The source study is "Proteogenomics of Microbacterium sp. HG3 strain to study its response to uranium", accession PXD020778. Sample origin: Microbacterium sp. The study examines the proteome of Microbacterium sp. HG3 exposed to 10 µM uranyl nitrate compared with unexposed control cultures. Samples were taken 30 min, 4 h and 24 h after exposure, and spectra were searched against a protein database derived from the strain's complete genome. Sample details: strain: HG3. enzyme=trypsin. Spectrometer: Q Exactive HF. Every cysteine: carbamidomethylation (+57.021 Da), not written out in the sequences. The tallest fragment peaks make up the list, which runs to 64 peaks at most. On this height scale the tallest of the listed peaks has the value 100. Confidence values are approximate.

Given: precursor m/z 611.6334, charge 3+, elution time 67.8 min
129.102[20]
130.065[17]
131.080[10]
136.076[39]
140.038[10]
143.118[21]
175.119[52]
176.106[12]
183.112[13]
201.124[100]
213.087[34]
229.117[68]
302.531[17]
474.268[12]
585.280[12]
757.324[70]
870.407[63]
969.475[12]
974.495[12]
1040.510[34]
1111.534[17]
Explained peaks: 175.119 (y1), 201.124 (a2), 229.117 (b2), 585.280 (y5), 757.324 (y7), 870.407 (y8), 969.475 (y9), 1040.510 (y10)
Proposed peptides:
#1 LDSASTFAAVLGDESHGR (highly likely)
Error: +4.5 ppm | Neutral mass: 1831.878 Da | Stretches of unproven order: L1-D2, S3-A8, G12-D13, E14-G17